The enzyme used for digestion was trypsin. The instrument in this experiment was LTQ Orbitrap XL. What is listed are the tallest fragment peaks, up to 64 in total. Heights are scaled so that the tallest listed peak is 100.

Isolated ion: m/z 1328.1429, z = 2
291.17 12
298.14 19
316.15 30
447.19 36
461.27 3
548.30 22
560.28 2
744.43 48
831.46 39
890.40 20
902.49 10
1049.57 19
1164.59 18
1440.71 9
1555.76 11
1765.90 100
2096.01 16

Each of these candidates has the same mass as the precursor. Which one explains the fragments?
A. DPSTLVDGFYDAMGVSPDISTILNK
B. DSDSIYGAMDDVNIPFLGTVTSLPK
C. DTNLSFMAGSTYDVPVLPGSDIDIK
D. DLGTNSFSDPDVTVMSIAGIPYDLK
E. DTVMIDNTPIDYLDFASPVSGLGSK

Candidate E: DTVMIDNTPIDYLDFASPVSGLGSK. Count of matched b and y ions: 0 for A, 0 for B, 0 for C, 0 for D and 15 for E.

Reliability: 0.99
Fragment assignments:
  1765.90 y17
  744.43 y8
  831.46 y9
  447.19 b4
  316.15 b3
  548.30 y6
  890.40 b8
  298.14 b3-H2O
  1049.57 y11
  1164.59 y12
  2096.01 y20
  291.17 y3
  1555.76 y15
  902.49 y10
  461.27 y5
  560.28 b5